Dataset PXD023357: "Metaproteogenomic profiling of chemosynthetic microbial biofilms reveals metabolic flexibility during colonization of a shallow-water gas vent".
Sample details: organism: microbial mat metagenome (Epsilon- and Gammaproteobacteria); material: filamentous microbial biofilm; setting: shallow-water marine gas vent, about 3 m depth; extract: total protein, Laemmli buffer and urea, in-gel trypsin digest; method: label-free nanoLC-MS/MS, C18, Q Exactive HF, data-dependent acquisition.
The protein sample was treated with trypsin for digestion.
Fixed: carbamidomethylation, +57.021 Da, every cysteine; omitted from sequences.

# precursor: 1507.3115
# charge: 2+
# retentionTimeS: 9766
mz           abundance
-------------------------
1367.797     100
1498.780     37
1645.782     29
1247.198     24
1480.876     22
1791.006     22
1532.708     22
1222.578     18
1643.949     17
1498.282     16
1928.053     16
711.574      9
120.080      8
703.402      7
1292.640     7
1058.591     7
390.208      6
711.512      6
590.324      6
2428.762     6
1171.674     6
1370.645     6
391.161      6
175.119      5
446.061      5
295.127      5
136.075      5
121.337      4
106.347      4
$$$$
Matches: none found